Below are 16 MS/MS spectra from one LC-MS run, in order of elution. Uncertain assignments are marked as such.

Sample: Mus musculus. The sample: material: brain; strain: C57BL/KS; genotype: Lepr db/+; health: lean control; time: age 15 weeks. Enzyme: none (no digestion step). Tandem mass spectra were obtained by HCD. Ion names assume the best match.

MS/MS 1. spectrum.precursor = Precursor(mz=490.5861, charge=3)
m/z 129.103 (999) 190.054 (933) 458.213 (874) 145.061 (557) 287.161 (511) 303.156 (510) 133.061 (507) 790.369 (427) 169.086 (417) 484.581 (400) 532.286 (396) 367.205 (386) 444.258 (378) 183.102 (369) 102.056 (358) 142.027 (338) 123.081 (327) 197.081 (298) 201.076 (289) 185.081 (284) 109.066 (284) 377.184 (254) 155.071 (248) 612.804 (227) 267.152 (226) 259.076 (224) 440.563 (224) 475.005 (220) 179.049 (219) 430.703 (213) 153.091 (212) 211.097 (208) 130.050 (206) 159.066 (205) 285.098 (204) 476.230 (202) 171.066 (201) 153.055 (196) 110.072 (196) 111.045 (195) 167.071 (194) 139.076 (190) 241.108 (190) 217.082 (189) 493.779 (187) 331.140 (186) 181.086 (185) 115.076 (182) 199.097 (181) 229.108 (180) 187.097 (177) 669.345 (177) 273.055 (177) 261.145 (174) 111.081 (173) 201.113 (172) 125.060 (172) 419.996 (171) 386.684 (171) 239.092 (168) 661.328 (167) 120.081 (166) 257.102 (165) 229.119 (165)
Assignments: 102.056 (a1) | 110.072 (Imm-H) | 133.061 (y1) | 229.119 (y2-NH3) | 267.152 (b4-H2O²⁺) | 484.581 (precursor-H2O³⁺) | 612.804 (b10²⁺) | 669.345 (b11²⁺)
Proposed sequence: ERKHEEGTEKLN [possible, 60%]; or anything else [possible, 40%]

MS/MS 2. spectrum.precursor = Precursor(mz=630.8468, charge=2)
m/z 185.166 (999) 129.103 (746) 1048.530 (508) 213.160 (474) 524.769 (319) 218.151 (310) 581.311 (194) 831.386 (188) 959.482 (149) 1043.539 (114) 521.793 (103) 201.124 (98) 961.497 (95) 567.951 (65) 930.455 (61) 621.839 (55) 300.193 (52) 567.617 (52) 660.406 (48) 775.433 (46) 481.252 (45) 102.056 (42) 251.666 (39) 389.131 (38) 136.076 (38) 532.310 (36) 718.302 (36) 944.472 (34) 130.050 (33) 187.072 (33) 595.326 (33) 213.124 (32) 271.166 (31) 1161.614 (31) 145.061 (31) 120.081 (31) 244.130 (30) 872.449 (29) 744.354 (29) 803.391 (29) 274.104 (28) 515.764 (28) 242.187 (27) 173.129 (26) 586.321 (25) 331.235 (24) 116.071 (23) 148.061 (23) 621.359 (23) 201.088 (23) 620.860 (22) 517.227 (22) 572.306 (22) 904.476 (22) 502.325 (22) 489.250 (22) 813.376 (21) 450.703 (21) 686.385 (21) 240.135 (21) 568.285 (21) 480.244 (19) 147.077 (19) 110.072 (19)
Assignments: 102.056 (Imm-E) | 145.061 (int SG) | 185.166 (a2) | 187.072 (int GE) | 201.124 (y2-NH3) | 213.160 (b2) | 218.151 (y2) | 242.187 (int IK) | 244.130 (int DK) | 274.104 (int SGE) | 300.193 (b3) | 331.235 (y3) | 389.131 (int SGED) | 481.252 (y9²⁺) | 515.764 (y10-H2O²⁺) | 524.769 (y10²⁺) | 532.310 (y5) | 572.306 (y11-H2O²⁺) | 581.311 (y11²⁺) | 586.321 (b11²⁺) | 621.839 (precursor-H2O²⁺) | 660.406 (y6) | 775.433 (y7) | 904.476 (y8) | 930.455 (b9) | 944.472 (y9-NH3) | 961.497 (y9) | 1043.539 (b10) | 1048.530 (y10) | 1161.614 (y11)
Proposed sequence: VLSGEDKSNIKA [confident, 99%]

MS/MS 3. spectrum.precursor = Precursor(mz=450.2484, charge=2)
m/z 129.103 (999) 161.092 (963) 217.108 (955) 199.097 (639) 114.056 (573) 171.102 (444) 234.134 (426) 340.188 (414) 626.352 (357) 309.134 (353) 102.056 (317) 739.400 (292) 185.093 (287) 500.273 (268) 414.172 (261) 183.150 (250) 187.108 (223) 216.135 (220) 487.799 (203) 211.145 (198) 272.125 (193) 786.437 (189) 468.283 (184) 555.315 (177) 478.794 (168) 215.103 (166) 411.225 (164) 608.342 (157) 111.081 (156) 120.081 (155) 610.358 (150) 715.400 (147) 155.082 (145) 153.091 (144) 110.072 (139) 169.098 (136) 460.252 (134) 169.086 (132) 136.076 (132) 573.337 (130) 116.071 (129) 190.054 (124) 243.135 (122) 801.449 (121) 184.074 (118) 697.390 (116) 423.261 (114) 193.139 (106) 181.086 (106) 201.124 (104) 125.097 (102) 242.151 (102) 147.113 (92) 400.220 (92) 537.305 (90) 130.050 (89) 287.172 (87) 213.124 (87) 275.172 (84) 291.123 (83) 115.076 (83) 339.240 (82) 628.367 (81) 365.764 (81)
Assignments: 102.056 (Imm-E) | 114.056 (b1) | 161.092 (y2) | 185.093 (b2) | 272.125 (b3) | 287.172 (int ASK) | 339.240 (int KPI) | 340.188 (int PIE) | 400.220 (b4) | 411.225 (int PIEA) | 468.283 (int KPIE) | 500.273 (y5) | 610.358 (b6) | 628.367 (y6) | 697.390 (y7-H2O) | 715.400 (y7) | 739.400 (b7) | 786.437 (y8)
Proposed sequence: [Acetyl]-AASKPIEAA [confident, 99%]

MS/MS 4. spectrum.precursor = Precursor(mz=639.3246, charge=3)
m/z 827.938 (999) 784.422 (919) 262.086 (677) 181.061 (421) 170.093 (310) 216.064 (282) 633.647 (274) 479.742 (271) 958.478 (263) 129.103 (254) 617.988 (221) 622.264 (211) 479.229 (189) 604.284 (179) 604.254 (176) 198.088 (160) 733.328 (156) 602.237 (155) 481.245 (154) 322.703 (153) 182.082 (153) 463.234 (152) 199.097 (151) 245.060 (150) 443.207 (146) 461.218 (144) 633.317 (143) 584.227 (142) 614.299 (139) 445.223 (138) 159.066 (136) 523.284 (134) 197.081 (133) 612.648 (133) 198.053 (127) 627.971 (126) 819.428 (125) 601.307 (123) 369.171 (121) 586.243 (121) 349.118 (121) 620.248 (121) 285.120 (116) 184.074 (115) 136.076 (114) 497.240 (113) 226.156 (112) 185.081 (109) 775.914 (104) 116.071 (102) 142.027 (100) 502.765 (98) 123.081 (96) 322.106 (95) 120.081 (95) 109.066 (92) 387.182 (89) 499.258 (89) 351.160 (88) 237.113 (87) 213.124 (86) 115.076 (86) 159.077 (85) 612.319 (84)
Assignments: 198.088 (b2-CH4SO) | 245.060 (b2-NH3) | 262.086 (b2) | 285.120 (b3-CH4SO) | 349.118 (b3) | 479.742 (b9²⁺) | 481.245 (b5-CH4SO) | 523.284 (y13³⁺) | 601.307 (y15³⁺) | 604.284 (y4) | 617.988 (precursor-CH4SO³⁺) | 633.317 (precursor-H2O³⁺) | 633.647 (precursor-NH3³⁺) | 733.328 (y5) | 775.914 (y13-NH3²⁺) | 784.422 (y13²⁺) | 958.478 (b9)
Proposed sequence: NM[Oxidation]SPVGRVTPKEWRDQ [probable, 90%]

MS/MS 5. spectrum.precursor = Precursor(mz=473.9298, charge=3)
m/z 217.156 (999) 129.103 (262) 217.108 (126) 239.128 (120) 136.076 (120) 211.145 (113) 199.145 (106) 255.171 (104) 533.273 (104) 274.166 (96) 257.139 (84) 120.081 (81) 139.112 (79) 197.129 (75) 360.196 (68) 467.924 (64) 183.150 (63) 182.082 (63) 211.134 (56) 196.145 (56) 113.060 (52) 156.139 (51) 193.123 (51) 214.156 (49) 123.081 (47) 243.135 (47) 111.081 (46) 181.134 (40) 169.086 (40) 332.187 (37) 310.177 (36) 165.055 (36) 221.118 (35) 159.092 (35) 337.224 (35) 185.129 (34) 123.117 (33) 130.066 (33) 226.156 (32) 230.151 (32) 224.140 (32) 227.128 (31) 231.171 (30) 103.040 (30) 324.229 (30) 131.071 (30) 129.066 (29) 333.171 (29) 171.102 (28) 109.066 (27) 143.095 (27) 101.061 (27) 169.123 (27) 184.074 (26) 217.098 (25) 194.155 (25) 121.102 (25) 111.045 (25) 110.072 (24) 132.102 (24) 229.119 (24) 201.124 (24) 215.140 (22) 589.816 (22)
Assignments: 136.076 (Imm-Y) | 159.092 (Imm-W) | 182.082 (y1) | 214.156 (a2) | 224.140 (b2-H2O) | 310.177 (y2) | 337.224 (b3-H2O) | 467.924 (precursor-H2O³⁺) | 533.273 (y8²⁺) | 589.816 (y9²⁺)
Proposed sequence: QILPKDQWTKY [probable, 90%]

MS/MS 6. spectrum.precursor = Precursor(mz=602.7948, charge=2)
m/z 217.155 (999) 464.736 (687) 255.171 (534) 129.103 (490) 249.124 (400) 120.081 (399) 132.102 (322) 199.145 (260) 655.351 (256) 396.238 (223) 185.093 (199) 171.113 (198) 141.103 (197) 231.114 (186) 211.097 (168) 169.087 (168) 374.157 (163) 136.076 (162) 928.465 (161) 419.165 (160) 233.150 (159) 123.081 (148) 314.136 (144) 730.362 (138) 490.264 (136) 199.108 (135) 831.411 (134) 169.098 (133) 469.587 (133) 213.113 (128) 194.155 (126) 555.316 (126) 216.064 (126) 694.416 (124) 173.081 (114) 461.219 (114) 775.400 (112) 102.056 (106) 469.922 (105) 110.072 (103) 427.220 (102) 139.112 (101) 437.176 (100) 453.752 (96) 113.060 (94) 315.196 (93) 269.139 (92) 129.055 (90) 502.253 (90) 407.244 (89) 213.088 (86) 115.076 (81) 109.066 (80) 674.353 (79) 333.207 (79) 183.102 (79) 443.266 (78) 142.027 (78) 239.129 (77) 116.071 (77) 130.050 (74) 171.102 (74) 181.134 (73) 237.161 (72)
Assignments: 102.056 (a1) | 120.081 (Imm-F) | 130.050 (y1-H2O) | 249.124 (a2) | 314.136 (int PTD) | 374.157 (y3) | 464.736 (b8²⁺) | 502.253 (y4) | 730.362 (y6) | 831.411 (b7) | 928.465 (b8)
Proposed sequence: EFPTDLKPEE [probable, 90%]

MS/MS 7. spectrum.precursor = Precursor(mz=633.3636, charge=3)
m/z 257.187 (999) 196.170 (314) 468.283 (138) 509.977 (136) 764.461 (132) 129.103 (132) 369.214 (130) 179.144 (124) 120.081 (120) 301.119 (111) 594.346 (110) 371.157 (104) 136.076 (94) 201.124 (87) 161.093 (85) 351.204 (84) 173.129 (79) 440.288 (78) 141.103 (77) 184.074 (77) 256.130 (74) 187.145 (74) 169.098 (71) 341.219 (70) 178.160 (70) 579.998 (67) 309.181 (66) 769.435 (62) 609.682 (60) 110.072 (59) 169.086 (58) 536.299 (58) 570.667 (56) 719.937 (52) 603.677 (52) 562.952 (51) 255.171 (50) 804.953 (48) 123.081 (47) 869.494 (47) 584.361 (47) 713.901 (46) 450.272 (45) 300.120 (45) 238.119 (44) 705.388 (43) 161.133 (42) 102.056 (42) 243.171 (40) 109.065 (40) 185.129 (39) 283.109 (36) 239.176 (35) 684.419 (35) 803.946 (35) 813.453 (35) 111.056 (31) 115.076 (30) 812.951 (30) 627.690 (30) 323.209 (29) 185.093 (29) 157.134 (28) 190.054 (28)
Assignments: 120.081 (Imm-F) | 141.103 (a2) | 161.093 (y2) | 169.098 (b2) | 238.119 (b3-H2O) | 256.130 (b3) | 309.181 (y6²⁺) | 371.157 (b4) | 609.682 (y16³⁺) | 627.690 (precursor-NH3³⁺) | 705.388 (b12²⁺) | 764.461 (y13²⁺) | 769.435 (b13²⁺) | 803.946 (b14-H2O²⁺) | 812.951 (b14²⁺) | 813.453 (b14²⁺ M+1) | 869.494 (b15²⁺)
Proposed sequence: APSDPRLRQFLQKSLAA [confident, 99%]

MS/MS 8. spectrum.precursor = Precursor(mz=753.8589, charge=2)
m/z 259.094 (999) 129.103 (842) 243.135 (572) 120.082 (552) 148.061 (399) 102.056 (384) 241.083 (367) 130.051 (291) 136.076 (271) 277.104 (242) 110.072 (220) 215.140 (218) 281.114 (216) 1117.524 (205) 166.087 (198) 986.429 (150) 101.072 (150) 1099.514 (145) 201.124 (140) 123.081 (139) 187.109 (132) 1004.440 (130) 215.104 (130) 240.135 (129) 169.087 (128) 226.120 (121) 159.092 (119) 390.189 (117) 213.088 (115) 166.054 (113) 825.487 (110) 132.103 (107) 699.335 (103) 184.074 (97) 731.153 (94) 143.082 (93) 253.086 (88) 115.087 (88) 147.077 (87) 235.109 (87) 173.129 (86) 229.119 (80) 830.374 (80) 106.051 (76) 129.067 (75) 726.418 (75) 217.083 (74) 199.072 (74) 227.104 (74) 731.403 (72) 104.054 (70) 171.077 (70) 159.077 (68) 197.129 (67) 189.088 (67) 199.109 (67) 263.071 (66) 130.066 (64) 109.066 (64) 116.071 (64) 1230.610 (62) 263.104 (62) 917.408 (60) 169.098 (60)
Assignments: 101.072 (Imm-Q) | 102.056 (Imm-E) | 104.054 (Imm-M) | 130.051 (y1-H2O) | 148.061 (y1) | 240.135 (b2) | 259.094 (y2-H2O) | 277.104 (y2) | 390.189 (y3) | 699.335 (b7) | 830.374 (b8) | 917.408 (b9) | 986.429 (b10-H2O) | 1004.440 (b10) | 1099.514 (b11-H2O) | 1117.524 (b11) | 1230.610 (b12)
Proposed sequence: [Gln->pyro-Glu]-QKTGTAEMSSILEE [confident, 99%]

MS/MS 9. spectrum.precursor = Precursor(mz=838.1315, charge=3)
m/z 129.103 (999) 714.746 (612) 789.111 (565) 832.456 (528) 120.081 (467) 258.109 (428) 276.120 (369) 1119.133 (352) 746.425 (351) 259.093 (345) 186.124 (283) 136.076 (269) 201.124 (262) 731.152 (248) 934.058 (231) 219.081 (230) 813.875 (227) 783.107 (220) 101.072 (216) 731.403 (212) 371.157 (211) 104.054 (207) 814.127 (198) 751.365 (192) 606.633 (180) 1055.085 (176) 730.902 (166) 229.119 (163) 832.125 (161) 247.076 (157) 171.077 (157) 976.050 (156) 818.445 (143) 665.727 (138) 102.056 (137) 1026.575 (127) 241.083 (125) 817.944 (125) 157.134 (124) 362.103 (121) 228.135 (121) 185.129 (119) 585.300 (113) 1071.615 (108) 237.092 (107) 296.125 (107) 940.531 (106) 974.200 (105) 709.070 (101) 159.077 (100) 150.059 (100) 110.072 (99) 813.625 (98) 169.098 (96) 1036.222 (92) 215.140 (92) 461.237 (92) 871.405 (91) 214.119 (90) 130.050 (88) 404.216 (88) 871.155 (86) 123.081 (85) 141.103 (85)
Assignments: 101.072 (Imm-Q) | 102.056 (Imm-E) | 120.081 (Imm-F) | 130.050 (y1-H2O) | 141.103 (a2) | 169.098 (b2) | 214.119 (int AAA) | 228.135 (a3) | 258.109 (y2-H2O) | 259.093 (y2-NH3) | 276.120 (y2) | 371.157 (b4) | 404.216 (y3) | 461.237 (y4) | 832.125 (precursor-H2O³⁺) | 832.456 (precursor-NH3³⁺) | 940.531 (b17²⁺) | 976.050 (b18²⁺) | 1026.575 (b19²⁺) | 1055.085 (b20²⁺) | 1071.615 (y19²⁺) | 1119.133 (b21²⁺)
Proposed sequence: APSDPRLRQFLQKSLAAATGKQE [probable, 90%]

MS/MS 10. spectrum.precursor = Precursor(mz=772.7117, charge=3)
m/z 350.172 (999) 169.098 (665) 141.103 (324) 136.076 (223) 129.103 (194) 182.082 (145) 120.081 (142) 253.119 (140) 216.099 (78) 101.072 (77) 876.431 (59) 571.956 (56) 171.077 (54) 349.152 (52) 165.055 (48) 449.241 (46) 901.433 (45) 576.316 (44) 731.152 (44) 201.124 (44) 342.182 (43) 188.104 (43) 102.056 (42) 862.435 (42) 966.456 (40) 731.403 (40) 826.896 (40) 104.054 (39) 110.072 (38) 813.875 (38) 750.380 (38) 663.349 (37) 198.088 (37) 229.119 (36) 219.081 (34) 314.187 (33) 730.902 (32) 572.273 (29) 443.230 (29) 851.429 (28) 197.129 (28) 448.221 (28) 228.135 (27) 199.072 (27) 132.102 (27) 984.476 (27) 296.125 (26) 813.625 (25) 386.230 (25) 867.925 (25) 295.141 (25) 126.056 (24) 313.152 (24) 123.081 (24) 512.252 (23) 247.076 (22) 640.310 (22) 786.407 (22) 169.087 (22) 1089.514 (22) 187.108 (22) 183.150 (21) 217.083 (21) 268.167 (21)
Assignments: 101.072 (a1) | 102.056 (Imm-E) | 120.081 (Imm-F) | 136.076 (Imm-Y) | 141.103 (int PA-CO) | 169.098 (int PA) | 182.082 (y1) | 188.104 (a2) | 197.129 (int VP) | 198.088 (b2-H2O) | 199.072 (b2-NH3) | 201.124 (int LD-CO) | 216.099 (b2) | 217.083 (int DT) | 228.135 (int QV) | 229.119 (int LD) | 253.119 (y2) | 268.167 (int VPA) | 295.141 (b3-H2O) | 296.125 (b3-NH3) | 313.152 (b3) | 342.182 (int PPF) | 349.152 (int GYQ) | 350.172 (y3) | 443.230 (int PPFT) | 448.221 (int GYQV) | 449.241 (y4) | 572.273 (int PPFTE) | 640.310 (b6-H2O) | 984.476 (b9-NH3)
Proposed sequence: QSPPFTETLDTSSKGYQVPAY [probable, 90%]

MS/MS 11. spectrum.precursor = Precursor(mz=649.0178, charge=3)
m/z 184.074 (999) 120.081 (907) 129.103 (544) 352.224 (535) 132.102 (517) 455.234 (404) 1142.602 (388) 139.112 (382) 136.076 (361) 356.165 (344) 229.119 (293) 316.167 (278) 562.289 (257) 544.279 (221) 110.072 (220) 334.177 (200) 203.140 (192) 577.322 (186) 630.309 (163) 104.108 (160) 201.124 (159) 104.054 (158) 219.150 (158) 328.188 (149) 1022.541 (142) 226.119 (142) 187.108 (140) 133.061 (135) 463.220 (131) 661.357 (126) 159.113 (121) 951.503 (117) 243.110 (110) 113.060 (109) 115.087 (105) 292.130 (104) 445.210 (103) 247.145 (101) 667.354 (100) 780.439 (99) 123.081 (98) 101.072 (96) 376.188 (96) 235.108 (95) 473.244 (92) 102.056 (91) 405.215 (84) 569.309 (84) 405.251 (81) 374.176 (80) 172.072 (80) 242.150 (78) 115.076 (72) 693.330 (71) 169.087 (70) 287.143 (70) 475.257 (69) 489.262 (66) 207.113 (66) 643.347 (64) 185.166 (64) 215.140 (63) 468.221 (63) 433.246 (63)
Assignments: 101.072 (Imm-Q) | 102.056 (Imm-E) | 104.054 (Imm-M) | 120.081 (Imm-F) | 132.102 (y1) | 159.113 (a2) | 187.108 (b2) | 203.140 (y2) | 242.150 (int AIG) | 243.110 (int GNA) | 316.167 (b3-H2O) | 328.188 (int VEV) | 334.177 (b3) | 376.188 (int FVE) | 405.251 (a4) | 433.246 (b4) | 463.220 (int SFVE) | 468.221 (int PQNQ) | 475.257 (int FVEV) | 544.279 (b5-H2O) | 562.289 (b5) | 577.322 (y11²⁺) | 661.357 (b6) | 667.354 (int PQNQKA)
Proposed sequence: VSFVEVMPQNQKAIGNAL [probable, 90%]

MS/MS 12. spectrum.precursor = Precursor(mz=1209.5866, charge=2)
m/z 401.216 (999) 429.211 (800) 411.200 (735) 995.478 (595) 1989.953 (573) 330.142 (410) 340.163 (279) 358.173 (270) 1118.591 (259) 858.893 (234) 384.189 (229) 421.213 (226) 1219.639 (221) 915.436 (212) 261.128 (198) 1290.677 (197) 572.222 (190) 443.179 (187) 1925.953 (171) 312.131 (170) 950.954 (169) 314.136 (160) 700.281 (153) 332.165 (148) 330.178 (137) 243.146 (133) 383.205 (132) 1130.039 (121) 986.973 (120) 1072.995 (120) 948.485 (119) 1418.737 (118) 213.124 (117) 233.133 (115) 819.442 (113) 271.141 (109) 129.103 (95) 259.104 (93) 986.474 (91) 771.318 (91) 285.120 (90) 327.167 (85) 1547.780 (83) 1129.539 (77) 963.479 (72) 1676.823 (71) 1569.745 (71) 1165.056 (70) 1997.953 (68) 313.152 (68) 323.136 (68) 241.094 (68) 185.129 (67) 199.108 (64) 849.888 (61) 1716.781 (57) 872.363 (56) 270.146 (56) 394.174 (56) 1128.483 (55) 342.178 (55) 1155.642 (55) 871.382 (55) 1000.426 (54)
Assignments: 185.129 (int IA) | 199.108 (int PT) | 233.133 (int IM[Oxidation]-CO) | 259.104 (int SGGG) | 261.128 (int IM[Oxidation]) | 271.141 (int GGGV) | 312.131 (b5-H2O) | 314.136 (int PTD) | 330.142 (b5) | 332.165 (int M[Oxidation]IA) | 358.173 (int QATG) | 401.216 (a6) | 411.200 (b6-H2O) | 421.213 (y4) | 429.211 (b6) | 443.179 (int PTDE) | 572.222 (int PTDEE) | 700.281 (int PTDEEQ) | 819.442 (y7) | 871.382 (b10) | 948.485 (y8) | 963.479 (y18-CH4SO²⁺) | 986.474 (y18-H2O²⁺) | 986.973 (y18-NH3²⁺) | 995.478 (y18²⁺) | 1000.426 (b11) | 1072.995 (b21²⁺) | 1118.591 (y10) | 1128.483 (b12) | 1129.539 (b22²⁺) | 1130.039 (b22²⁺ M+1) | 1155.642 (y11-CH4SO) | 1165.056 (b23²⁺) | 1219.639 (y11) | 1290.677 (y12) | 1418.737 (y13) | 1547.780 (y14) | 1676.823 (y15) | 1925.953 (y18-CH4SO) | 1989.953 (y18) | 1997.953 (b20)
Proposed sequence: ASGGGVPTDEEQATGLEREIM[Oxidation]IAA [confident, 99%]

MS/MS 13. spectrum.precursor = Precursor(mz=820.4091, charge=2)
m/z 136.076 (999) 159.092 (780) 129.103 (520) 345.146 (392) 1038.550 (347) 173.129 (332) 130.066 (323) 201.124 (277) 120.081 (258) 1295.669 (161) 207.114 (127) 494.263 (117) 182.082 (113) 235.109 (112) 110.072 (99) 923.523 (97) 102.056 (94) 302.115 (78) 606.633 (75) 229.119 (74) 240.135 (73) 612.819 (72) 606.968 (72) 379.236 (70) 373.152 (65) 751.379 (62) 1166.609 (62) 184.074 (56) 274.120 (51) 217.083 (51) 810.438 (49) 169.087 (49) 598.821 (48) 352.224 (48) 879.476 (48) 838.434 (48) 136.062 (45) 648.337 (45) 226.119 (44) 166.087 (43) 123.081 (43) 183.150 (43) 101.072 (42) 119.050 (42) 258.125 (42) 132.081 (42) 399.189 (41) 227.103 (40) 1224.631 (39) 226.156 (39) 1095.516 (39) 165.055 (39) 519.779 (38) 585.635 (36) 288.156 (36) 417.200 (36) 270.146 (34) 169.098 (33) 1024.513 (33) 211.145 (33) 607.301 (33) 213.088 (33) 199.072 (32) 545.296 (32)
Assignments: 102.056 (Imm-E) | 136.076 (Imm-Y) | 159.092 (Imm-W) | 169.098 (int PA) | 173.129 (a2) | 182.082 (y1) | 199.072 (int SE-H2O) | 201.124 (b2) | 207.114 (int AY-CO) | 217.083 (int SE) | 226.156 (int KP) | 229.119 (int ID) | 235.109 (int AY) | 258.125 (int WA) | 270.146 (b3-H2O) | 274.120 (int DW-CO) | 288.156 (b3) | 302.115 (int DW) | 345.146 (y2) | 373.152 (int DWA) | 379.236 (int PPAI) | 399.189 (b4-H2O) | 417.200 (b4) | 494.263 (int PPAID) | 519.779 (b10²⁺) | 545.296 (b5) | 612.819 (b11²⁺) | 648.337 (b12²⁺) | 810.438 (b8) | 923.523 (b9) | 1038.550 (b10) | 1095.516 (y9) | 1224.631 (b11) | 1295.669 (b12)
Proposed sequence: SLSEKPPAIDWAYY [confident, 99%]

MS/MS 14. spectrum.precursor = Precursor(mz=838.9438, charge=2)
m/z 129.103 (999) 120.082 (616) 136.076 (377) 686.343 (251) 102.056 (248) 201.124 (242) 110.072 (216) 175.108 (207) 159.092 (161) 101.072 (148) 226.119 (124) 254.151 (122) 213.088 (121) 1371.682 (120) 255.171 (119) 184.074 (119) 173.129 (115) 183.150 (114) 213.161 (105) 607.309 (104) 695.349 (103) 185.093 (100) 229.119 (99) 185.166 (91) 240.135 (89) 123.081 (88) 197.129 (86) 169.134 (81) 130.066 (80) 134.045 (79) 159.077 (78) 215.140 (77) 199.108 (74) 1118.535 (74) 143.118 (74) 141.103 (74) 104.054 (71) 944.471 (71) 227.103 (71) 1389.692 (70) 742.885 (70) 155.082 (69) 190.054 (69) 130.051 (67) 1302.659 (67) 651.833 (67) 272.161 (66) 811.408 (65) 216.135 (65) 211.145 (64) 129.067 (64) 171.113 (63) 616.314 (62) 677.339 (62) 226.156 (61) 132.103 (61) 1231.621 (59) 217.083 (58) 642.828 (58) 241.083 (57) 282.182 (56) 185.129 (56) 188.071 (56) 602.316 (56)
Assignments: 159.077 (b2) | 175.108 (y2) | 607.309 (b13-H2O²⁺) | 616.314 (b13²⁺) | 642.828 (b14-H2O²⁺) | 651.833 (b14²⁺) | 686.343 (b15-H2O²⁺) | 695.349 (b15²⁺) | 742.885 (b16-H2O²⁺) | 944.471 (b10) | 1118.535 (b12) | 1231.621 (b13) | 1302.659 (b14) | 1371.682 (b15-H2O) | 1389.692 (b15)
Proposed sequence: ASKGLGSDLDSSLASLVG [probable, 90%]

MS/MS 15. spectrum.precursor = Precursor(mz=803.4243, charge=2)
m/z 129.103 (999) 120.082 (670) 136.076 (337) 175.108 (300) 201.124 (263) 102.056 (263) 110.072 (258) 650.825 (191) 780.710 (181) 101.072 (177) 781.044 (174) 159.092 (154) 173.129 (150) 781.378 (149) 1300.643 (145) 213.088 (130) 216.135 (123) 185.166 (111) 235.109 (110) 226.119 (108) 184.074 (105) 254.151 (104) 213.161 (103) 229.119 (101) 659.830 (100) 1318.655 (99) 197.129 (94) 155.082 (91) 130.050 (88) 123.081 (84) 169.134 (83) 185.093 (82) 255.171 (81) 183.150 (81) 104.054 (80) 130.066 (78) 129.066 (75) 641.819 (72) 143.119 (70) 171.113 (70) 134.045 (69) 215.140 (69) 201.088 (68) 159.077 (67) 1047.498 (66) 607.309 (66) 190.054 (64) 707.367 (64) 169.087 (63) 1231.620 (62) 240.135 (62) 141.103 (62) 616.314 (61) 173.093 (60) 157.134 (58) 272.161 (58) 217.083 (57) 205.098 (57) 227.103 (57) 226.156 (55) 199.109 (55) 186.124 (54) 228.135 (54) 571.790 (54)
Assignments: 175.108 (y2) | 199.109 (b2-NH3) | 216.135 (b2) | 571.790 (b12-H2O²⁺) | 607.309 (b13-H2O²⁺) | 616.314 (b13²⁺) | 650.825 (b14-H2O²⁺) | 659.830 (b14²⁺) | 707.367 (b15-H2O²⁺) | 1047.498 (b11) | 1231.620 (b13) | 1300.643 (b14-H2O) | 1318.655 (b14)
Proposed sequence: SKGLGSDLDSSLASLVG [probable, 90%]

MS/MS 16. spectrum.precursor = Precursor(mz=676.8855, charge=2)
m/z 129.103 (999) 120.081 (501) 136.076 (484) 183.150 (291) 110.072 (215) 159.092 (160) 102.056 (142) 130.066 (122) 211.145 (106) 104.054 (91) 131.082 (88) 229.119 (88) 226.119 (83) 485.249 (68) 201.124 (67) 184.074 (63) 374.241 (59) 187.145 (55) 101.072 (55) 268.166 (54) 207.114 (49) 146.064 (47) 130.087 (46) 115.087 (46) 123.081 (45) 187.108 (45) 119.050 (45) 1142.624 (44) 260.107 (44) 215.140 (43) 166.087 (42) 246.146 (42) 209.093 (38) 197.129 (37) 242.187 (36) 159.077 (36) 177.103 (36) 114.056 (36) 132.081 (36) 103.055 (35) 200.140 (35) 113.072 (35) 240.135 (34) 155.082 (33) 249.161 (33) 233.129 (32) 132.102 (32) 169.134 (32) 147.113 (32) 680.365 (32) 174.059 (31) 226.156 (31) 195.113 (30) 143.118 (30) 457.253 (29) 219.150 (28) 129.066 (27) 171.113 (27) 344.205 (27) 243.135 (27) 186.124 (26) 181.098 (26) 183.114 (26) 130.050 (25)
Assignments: 132.102 (y1) | 159.092 (Imm-W) | 183.150 (a2) | 211.145 (b2) | 229.119 (y2-NH3) | 246.146 (y2) | 268.166 (b3) | 374.241 (y3) | 680.365 (b7) | 1142.624 (y10)
Proposed sequence: PLGPSLDWLKNL [confident, 99%]